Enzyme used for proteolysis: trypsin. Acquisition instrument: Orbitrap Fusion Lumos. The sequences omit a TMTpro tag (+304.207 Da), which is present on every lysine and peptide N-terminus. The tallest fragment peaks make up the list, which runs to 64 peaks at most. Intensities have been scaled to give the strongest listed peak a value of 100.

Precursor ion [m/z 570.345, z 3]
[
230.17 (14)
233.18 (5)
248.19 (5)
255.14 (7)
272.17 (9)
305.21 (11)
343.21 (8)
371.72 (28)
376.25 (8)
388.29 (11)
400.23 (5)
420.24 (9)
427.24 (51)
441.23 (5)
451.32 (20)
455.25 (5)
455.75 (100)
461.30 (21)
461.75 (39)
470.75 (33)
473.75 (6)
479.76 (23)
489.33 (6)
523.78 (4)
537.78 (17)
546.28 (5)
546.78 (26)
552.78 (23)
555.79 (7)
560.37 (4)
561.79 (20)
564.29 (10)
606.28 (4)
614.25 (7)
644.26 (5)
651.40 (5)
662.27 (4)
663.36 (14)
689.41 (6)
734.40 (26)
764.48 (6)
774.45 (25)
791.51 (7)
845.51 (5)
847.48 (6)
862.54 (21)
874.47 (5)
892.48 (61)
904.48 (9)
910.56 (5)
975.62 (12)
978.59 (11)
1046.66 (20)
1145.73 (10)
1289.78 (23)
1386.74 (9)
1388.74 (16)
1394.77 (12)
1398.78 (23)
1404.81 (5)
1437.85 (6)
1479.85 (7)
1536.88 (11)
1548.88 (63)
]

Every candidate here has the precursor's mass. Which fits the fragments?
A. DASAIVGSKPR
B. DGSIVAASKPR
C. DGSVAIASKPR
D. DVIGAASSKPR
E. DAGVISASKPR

DGSVAIASKPR, choice C. Counting the matched b and y ions gives 5 for A, 9 for B, 13 for C, 6 for D and 7 for E.

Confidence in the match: confident
Fragment assignments:
| m/z | ion |
|---|---|
| 272.17 | y2 |
| 791.51 | y4 |
| 862.54 | y5 |
| 975.62 | y6 |
| 1046.66 | y7 |
| 1145.73 | y8 |
| 1289.78 | y10 |
| 420.24 | b1 |
| 564.29 | b3 |
| 663.36 | b4 |
| 734.40 | b5 |
| 847.48 | b6 |
| 1437.85 | b9 |
| 255.14 | y2-NH3 |
| 845.51 | y5-NH3 |
| 546.28 | b3-H2O |
| 305.21 | whole tag |